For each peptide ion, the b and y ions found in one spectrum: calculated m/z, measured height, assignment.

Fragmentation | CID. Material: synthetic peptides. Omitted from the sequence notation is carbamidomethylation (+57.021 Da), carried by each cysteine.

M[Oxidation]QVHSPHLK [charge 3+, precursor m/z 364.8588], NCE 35
BEGIN PEAKS
	147.113,19.8 (y1)
	199.132,17.2 (y3++)
	247.658,19.7 (y4++)
	256.618,24.6 (b4++)
	260.197,18.3 (y2)
	276.101,33.1 (b2)
	291.174,80.0 (y5++)
	300.134,68.2 (b5++)
	348.660,35.6 (b6++)
	375.170,27.4 (b3)
	397.256,12.3 (y3)
	409.238,100.0 (y7++)
	417.190,50.7 (b7++)
	473.267,57.7 (y8++)
	473.732,68.1 (b8++)
	494.309,56.8 (y4)
	512.229,29.5 (b4)
	581.341,31.5 (y5)
	599.261,6.3 (b5)
	718.399,1.3 (y6)
	817.468,0.4 (y7)
	833.372,2.8 (b7)
END PEAKS

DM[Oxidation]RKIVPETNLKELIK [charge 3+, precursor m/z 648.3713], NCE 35
BEGIN PEAKS
	187.144,1.3 (y3++)
	210.089,0.4 (b3++)
	260.197,9.2 (y2)
	263.070,4.7 (b2)
	274.136,1.0 (b4++)
	372.255,9.6 (y6++)
	373.281,13.3 (y3)
	380.213,14.9 (b6++)
	419.171,2.5 (b3)
	429.276,10.1 (y7++)
	479.800,54.4 (y8++)
	493.260,12.3 (b8++)
	502.324,38.8 (y4)
	544.322,11.2 (y9++)
	547.266,10.9 (b4)
	592.848,91.0 (y10++)
	630.419,100.0 (y5)
	642.382,6.0 (y11++)
	657.348,12.8 (b11++)
	660.350,9.1 (b5)
	721.395,13.2 (b12++)
	743.503,21.0 (y6)
	759.418,77.9 (b6)
	762.972,10.3 (y13++)
	785.917,15.0 (b13++)
	842.459,37.3 (b14++)
	856.471,2.9 (b7)
	857.545,23.4 (y7)
	899.001,68.9 (b15++)
	914.540,2.1 (y15++)
	958.593,26.3 (y8)
	985.514,11.0 (b8)
	1086.561,2.8 (b9)
	1087.636,6.5 (y9)
	1184.688,24.6 (y10)
	1200.604,0.4 (b10)
	1283.757,1.3 (y11)
	1313.688,1.0 (b11)
	1396.841,0.2 (y12)
	1570.826,0.2 (b13)
END PEAKS

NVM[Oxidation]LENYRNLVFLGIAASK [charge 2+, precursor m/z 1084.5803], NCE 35
BEGIN PEAKS
	305.182,2.7 (y3)
	361.154,2.9 (b3)
	376.219,23.4 (y4)
	453.276,0.7 (y9++)
	474.238,4.0 (b4)
	489.303,6.0 (y5)
	546.325,50.9 (y6)
	566.840,1.5 (y11++)
	575.769,4.5 (b9++)
	603.281,5.2 (b5)
	632.311,16.8 (b10++)
	659.409,38.7 (y7)
	681.845,20.1 (b11++)
	717.324,5.5 (b6)
	726.422,2.6 (y13++)
	755.380,34.5 (b12++)
	783.444,22.5 (y14++)
	806.477,91.0 (y8)
	811.922,19.5 (b13++)
	847.965,8.6 (y15++)
	880.387,8.5 (b7)
	904.507,14.2 (y16++)
	905.545,23.7 (y9)
	932.493,21.9 (b16++)
	968.011,9.8 (b17++)
	978.025,21.5 (y17++)
	1011.527,9.0 (b18++)
	1018.630,12.2 (y10)
	1027.559,8.9 (y18++)
	1036.488,15.3 (b8)
	1132.672,13.8 (y11)
	1150.531,6.4 (b9)
	1263.615,25.1 (b10)
	1288.774,9.8 (y12)
	1362.683,100.0 (b11)
	1451.837,9.9 (y13)
	1509.752,45.7 (b12)
	1565.880,15.3 (y14)
	1622.836,62.5 (b13)
	1679.857,12.3 (b14)
	1694.922,8.8 (y15)
	1792.941,36.4 (b15)
	1808.006,3.5 (y16)
	1863.979,18.4 (b16)
	1935.016,13.1 (b17)
	1955.042,0.9 (y17)
END PEAKS

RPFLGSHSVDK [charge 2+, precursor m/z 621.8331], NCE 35
BEGIN PEAKS
	254.161,5.3 (b2)
	262.140,13.1 (y2)
	286.171,2.2 (b5++)
	329.687,3.0 (b6++)
	361.208,9.2 (y3)
	365.180,2.3 (y7++)
	398.217,9.0 (b7++)
	401.230,6.7 (b3)
	441.733,25.9 (b8++)
	448.240,11.3 (y4)
	491.267,7.2 (b9++)
	495.256,2.5 (y9++)
	514.314,15.4 (b4)
	548.780,100.0 (b10++)
	571.335,39.2 (b5)
	585.299,11.5 (y5)
	658.367,5.4 (b6)
	672.331,2.2 (y6)
	729.353,4.4 (y7)
	795.426,15.4 (b7)
	842.437,4.7 (y8)
	882.458,13.8 (b8)
	981.526,18.6 (b9)
	989.505,3.9 (y9)
	1086.558,4.3 (y10)
	1096.553,24.0 (b10)
END PEAKS

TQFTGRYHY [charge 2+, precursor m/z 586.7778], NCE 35
BEGIN PEAKS
	182.081,24.0 (y1)
	230.114,26.3 (b2)
	319.140,9.1 (y2)
	346.180,0.4 (b6++)
	348.167,9.2 (y5++)
	377.182,37.2 (b3)
	398.690,2.3 (y6++)
	472.225,20.8 (y7++)
	478.230,11.7 (b4)
	482.203,78.6 (y3)
	496.241,100.0 (b8++)
	535.251,3.7 (b5)
	536.254,9.4 (y8++)
	638.305,1.3 (y4)
	691.352,9.3 (b6)
	695.326,14.9 (y5)
	796.374,29.4 (y6)
	854.416,16.9 (b7)
	943.442,55.3 (y7)
	991.474,7.9 (b8)
	1071.501,0.4 (y8)
END PEAKS

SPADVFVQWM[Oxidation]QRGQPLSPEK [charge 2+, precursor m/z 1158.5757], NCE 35
BEGIN PEAKS
	371.156,4.6 (b4)
	373.208,29.6 (y3)
	460.240,20.8 (y4)
	470.225,6.8 (b5)
	570.312,0.7 (y10++)
	573.324,4.5 (y5)
	617.293,5.5 (b6)
	670.377,87.2 (y6)
	716.361,12.9 (b7)
	798.436,3.6 (y7)
	800.899,5.1 (y13++)
	823.891,6.1 (b14++)
	844.420,7.1 (b8)
	850.433,5.8 (y14++)
	855.457,19.6 (y8)
	872.417,3.4 (b15++)
	923.967,19.9 (y15++)
	928.959,17.4 (b16++)
	972.475,13.3 (b17++)
	973.501,80.2 (y16++)
	1011.558,13.7 (y9)
	1021.002,3.5 (b18++)
	1030.499,31.7 (b9)
	1031.015,31.7 (y17++)
	1066.533,14.9 (y18++)
	1085.523,13.9 (b19++)
	1139.617,17.9 (y10)
	1177.535,6.5 (b10)
	1286.652,15.7 (y11)
	1305.593,0.8 (b11)
	1461.694,8.2 (b12)
	1472.731,24.6 (y12)
	1518.716,6.7 (b13)
	1600.790,25.8 (y13)
	1646.774,100.0 (b14)
	1699.858,8.3 (y14)
	1846.927,4.6 (y15)
	1856.911,24.4 (b16)
	1943.943,28.1 (b17)
	1945.995,2.6 (y16)
END PEAKS

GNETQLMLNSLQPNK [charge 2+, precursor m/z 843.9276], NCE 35
BEGIN PEAKS
	261.156,1.8 (y2)
	301.114,0.8 (b3)
	358.208,72.4 (y3)
	402.162,1.4 (b4)
	486.267,23.2 (y4)
	530.221,2.3 (b5)
	579.321,0.2 (y10++)
	599.351,6.4 (y5)
	643.305,10.6 (b6)
	643.350,10.6 (y11++)
	686.383,16.6 (y6)
	693.874,1.3 (y12++)
	758.395,9.0 (y13++)
	774.345,11.3 (b7)
	800.426,34.7 (y7)
	815.417,2.1 (y14++)
	887.429,12.9 (b8)
	913.510,28.5 (y8)
	1001.472,8.3 (b9)
	1044.551,29.2 (y9)
	1088.504,4.3 (b10)
	1157.635,17.5 (y10)
	1201.588,24.6 (b11)
	1285.693,6.3 (y11)
	1329.647,100.0 (b12)
	1386.741,3.6 (y12)
	1426.699,0.9 (b13)
	1515.784,0.5 (y13)
	1540.742,6.7 (b14)
END PEAKS

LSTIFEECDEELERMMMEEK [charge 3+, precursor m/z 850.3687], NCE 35
BEGIN PEAKS
	268.623,0.1 (y4++)
	276.155,0.7 (y2)
	302.171,0.7 (b3)
	334.143,0.3 (y5++)
	405.198,0.2 (y3)
	415.255,1.5 (b4)
	477.714,1.0 (y7++)
	536.238,0.5 (y4)
	542.235,0.9 (y8++)
	562.324,1.1 (b5)
	598.777,1.0 (y9++)
	663.299,1.2 (y10++)
	667.279,0.6 (y5)
	691.366,0.8 (b6)
	727.820,2.3 (y11++)
	785.333,2.0 (y12++)
	798.319,0.6 (y6)
	820.409,1.1 (b7)
	865.349,8.3 (y13++)
	876.393,0.5 (b14++)
	929.870,18.6 (y14++)
	941.914,0.5 (b15++)
	954.421,0.2 (y7)
	980.439,0.2 (b8)
	994.391,31.1 (y15++)
	1007.434,0.2 (b16++)
	1067.925,100.0 (y16++)
	1072.954,0.5 (b17++)
	1083.463,0.1 (y8)
	1095.466,0.5 (b9)
	1124.467,19.6 (y17++)
	1137.475,0.5 (b18++)
	1174.991,26.1 (y18++)
	1196.547,0.3 (y9)
	1218.507,7.3 (y19++)
	1224.509,0.8 (b10)
	1325.590,0.3 (y10)
	1353.552,0.1 (b11)
	1454.632,0.1 (y11)
	1466.635,0.1 (b12)
	1569.659,0.1 (y12)
	1595.678,0.1 (b13)
END PEAKS

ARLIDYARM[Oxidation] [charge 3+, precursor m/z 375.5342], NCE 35
BEGIN PEAKS
	114.576,0.1 (b2++)
	161.581,0.1 (y2++)
	166.053,3.0 (y1)
	171.118,0.2 (b3++)
	228.146,11.9 (b2)
	285.174,48.0 (b5++)
	322.154,67.6 (y2)
	341.230,8.8 (b3)
	366.706,8.0 (b6++)
	392.687,0.6 (y6++)
	393.191,100.0 (y3)
	402.224,16.6 (b7++)
	449.229,1.3 (y7++)
	454.314,25.1 (b4)
	480.275,14.3 (b8++)
	527.279,0.4 (y8++)
	556.255,37.7 (y4)
	569.341,38.9 (b5)
	671.282,12.0 (y5)
	732.404,5.2 (b6)
	784.366,0.1 (y6)
	803.441,0.1 (b7)
END PEAKS